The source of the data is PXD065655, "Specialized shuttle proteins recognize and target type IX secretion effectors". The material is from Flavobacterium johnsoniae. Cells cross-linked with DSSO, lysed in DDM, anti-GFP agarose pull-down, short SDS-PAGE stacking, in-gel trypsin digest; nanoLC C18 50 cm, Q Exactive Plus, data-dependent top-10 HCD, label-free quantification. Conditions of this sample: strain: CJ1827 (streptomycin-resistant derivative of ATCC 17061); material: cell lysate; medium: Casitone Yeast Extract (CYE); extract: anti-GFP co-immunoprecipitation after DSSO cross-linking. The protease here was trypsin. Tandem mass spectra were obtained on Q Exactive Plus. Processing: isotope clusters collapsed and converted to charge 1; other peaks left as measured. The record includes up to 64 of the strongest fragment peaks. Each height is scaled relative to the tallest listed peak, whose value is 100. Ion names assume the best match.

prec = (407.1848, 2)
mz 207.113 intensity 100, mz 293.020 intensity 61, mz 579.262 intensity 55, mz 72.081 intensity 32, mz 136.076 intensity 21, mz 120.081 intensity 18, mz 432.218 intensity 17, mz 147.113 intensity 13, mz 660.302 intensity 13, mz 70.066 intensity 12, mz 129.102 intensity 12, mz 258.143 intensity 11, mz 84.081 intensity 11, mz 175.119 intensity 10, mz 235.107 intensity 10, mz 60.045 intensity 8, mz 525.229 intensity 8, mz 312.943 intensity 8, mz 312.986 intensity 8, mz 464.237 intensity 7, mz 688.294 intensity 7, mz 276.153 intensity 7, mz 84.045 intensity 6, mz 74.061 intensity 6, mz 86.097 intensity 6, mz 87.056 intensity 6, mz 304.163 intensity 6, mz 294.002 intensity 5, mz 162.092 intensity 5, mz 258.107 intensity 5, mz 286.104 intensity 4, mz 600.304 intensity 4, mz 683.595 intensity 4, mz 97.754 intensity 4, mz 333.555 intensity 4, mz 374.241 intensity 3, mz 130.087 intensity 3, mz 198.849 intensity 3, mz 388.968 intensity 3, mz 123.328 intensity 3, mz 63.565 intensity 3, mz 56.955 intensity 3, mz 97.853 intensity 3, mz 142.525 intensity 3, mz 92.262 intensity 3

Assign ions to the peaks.
y1 at 147.11, y2 at 276.15, y4 at 464.24, y5 at 579.26, b2 at 235.11, y1-H2O at 129.10, y1-NH3 at 130.09, y2-H2O at 258.14, a1 at 60.05, a2 at 207.11, imm T at 74.06, imm E-H2O at 84.05, imm K-NH3 at 84.08, imm F at 120.08

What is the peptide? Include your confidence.
- SFDSTEK, fairly high

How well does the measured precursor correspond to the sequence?
The theoretical m/z is 407.1849, which gives an error of -0.2 ppm.

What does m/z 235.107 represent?
The ion b2 gives the peak at m/z 235.107; it corresponds to the first 2 residues (SF), charge 1+.

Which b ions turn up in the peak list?
b2.

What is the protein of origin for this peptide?
Transglutaminase-like superfamily protein (SAMN05444388_105216, A0A1M5P328), residues 39 to 45.